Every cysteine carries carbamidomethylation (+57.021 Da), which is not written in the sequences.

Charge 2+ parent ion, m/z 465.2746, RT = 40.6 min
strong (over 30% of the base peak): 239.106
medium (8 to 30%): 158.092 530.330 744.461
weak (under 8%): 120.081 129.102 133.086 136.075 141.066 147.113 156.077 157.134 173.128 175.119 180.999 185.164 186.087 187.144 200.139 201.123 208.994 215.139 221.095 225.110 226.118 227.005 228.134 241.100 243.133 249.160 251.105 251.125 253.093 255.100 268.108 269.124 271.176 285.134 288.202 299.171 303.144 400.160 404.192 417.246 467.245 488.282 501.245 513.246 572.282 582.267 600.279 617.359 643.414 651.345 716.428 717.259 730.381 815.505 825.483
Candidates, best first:
- NATILELR: very high, 99%
Modified residues: none; Error: +0.5 ppm; Explained intensity: 21%; Bond coverage: 7 of 7; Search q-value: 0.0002; Source protein: Desmoplakin (DSP, P15924); Protein's organism: Homo sapiens; Measured neutral mass: 928.535 Da; Residues whose order the peaks leave open: none
Fragment ions: 158.092: a2+ | 175.119: y1+ | 186.087: b2+ | 269.124: b3-H2O+ | 271.176: y2-NH3+ | 288.202: y2+ | 417.246: y3+ | 530.330: y4+ | 643.414: y5+ | 744.461: y6+ | 815.505: y7+

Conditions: Taxon: Homo sapiens. Experimental condition: strain: SMS-CTR; material: rhabdomyosarcoma cell line; genotype: HRAS Q61K mutant; extract: multiplexed kinase inhibitor bead enrichment. Digestion enzyme: trypsin. Instrument = Q Exactive HF; fragmentation = HCD.